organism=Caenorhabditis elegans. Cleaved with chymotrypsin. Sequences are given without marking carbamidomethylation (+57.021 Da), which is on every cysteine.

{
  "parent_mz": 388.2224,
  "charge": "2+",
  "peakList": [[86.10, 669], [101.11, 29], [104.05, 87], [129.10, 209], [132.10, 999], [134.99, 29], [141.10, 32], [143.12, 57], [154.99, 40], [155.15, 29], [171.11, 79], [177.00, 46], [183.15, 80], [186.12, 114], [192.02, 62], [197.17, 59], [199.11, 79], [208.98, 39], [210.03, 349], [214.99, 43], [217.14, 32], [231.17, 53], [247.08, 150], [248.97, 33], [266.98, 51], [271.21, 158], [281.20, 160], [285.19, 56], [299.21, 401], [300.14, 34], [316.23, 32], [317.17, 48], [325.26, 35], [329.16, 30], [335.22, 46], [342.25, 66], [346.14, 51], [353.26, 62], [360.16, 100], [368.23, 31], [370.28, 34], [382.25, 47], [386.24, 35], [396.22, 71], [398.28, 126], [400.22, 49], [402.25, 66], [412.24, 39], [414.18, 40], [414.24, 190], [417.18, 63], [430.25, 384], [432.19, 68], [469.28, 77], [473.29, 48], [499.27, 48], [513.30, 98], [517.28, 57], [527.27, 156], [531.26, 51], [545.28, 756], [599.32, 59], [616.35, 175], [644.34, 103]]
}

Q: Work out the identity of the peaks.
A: 132.10: y1 +L; 231.17: y2 +V; 186.12: b2 +KG; 299.21: b3 +I; 430.25: b4 +M; 545.28: b5 +D; 644.34: b6 +V; 281.20: b3-H2O; 412.24: b4-H2O; 527.27: b5-H2O; 101.11: a1; 271.21: a3; 402.25: a4; 517.28: a5; 616.35: a6; 143.12: GI-CO internal; 171.11: GI internal; 247.08: MD internal; 346.14: MDV internal; 360.16: IMD internal; 417.18: GIMD internal; 86.10: immonium L/I; 104.05: immonium M

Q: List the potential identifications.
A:
- KGIMDVL: 0.99

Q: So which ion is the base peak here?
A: For m/z 132.10, the assignment is y1: the last residue (L), charge 1+.

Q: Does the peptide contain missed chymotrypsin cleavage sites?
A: No missed sites.